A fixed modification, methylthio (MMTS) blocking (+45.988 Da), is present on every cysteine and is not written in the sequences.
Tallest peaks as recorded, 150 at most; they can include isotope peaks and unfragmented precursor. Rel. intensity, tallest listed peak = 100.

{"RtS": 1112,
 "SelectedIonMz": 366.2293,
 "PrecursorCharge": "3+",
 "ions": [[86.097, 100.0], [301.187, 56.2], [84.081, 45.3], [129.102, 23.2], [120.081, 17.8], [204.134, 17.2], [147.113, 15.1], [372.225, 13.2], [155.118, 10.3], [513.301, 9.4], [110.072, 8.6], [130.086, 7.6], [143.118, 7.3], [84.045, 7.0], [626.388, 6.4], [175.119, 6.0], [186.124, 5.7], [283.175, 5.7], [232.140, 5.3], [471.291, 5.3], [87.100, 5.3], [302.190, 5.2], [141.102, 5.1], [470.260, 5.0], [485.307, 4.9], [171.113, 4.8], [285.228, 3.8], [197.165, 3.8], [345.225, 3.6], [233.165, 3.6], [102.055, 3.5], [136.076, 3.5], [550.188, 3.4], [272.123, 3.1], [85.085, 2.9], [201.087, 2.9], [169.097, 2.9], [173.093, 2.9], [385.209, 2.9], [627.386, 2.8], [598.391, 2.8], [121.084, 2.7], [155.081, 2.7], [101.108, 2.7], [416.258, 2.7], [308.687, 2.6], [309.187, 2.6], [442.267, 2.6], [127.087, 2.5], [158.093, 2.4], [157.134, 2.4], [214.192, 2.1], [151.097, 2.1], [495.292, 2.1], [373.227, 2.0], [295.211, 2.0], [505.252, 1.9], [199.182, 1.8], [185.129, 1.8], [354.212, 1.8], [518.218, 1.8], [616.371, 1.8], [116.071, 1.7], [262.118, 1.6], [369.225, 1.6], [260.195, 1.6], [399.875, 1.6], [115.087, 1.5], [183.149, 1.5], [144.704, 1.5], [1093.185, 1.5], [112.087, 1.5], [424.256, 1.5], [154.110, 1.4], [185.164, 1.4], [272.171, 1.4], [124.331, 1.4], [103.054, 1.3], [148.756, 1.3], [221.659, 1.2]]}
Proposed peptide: KIAEAIVAPGK, secure, 99%
PTMs: none; Calculated monoisotopic mass: 1095.6652 Da; Precursor mass error: +0.8 ppm; Cleavages seen: 7 of 10; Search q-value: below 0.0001; Organism: Diaphorina citri; Observed mass: 1095.666 Da
Assignments:
ion	m/z
y1	147.113
y2	204.134
y3	301.187
y3++	151.097
y4	372.225
y5	471.291
b4	442.267
b5	513.301
b6	626.388
y1-H2O	129.102
y1-NH3	130.086
y2-H2O	186.124
y3-H2O	283.175
y4-H2O	354.212
b3-H2O	295.211
b4-H2O	424.256
b5-H2O	495.292
a1	101.108
a2	214.192
a3	285.228
a5	485.307
a6	598.391
int(PG-CO)	127.087
int(AP-CO)	141.102
int(VA-CO)	143.118
int(PG)	155.081
int(IA-CO)	157.134
int(AP)	169.097
int(VA)	171.113
int(AE-CO)	173.093
int(IA)	185.129
int(AE)	201.087
int(AEA)	272.123
int(IAEA)	385.209
E-H2O immonium	84.045
K-NH3 immonium	84.081
L/I immonium	86.097
E immonium	102.055
K-NH3 immonium M+1	85.085
L/I immonium M+1	87.100
y3 M+1	302.190
y4 M+1	373.227
b6 M+1	627.386

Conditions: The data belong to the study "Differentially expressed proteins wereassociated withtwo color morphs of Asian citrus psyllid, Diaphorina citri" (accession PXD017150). The biological material was derived from Diaphorina citri. Proteolytic enzyme: trypsin. Acquisition instrument: Q Exactive.